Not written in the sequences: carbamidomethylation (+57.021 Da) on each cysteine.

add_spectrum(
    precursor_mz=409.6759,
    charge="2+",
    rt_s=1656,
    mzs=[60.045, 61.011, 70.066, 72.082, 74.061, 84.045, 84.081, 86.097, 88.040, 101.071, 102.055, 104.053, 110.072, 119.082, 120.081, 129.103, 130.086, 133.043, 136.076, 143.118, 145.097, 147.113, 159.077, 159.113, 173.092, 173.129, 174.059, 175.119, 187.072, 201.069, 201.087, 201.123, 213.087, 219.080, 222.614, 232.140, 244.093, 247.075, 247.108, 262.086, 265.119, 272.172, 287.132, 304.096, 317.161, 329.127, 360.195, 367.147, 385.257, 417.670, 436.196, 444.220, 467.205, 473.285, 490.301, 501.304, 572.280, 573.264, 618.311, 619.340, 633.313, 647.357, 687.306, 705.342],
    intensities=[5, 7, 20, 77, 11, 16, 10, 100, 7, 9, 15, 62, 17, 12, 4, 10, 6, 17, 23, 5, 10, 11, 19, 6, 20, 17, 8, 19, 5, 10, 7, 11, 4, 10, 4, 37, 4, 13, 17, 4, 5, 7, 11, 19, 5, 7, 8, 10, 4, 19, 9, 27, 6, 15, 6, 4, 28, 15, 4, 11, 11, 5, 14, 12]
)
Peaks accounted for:
175.12  y1
232.14  y2
444.22  y4
222.61  y4++
572.28  y6
687.31  y7
247.08  b2
304.10  b3
219.08  a2
244.09  int DGA
70.07  imm P
88.04  imm D
104.05  imm M
Assignment: MDGAPDGR (confidence 0.99)
Mass error: -2.0 ppm
Bond coverage: 6 of 7
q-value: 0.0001
From protein: SWI/SNF-related matrix-associated actin-dependent regulator of chromatin subfamily A member 5 (Smarca5, Q91ZW3)
Position in protein: 1036-1043
Species: Mus musculus
Measured neutral mass: 817.337 Da
Residues whose order the peaks leave open: P5-D6

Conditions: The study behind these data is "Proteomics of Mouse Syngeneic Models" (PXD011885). Species sampled: Mus musculus. Sample details: strain: MC38; tumor type: colorectal cancer; extract: membrane-enriched fraction. Digestion of the proteins employed trypsin. Fragmentation: HCD; instrument: Q Exactive.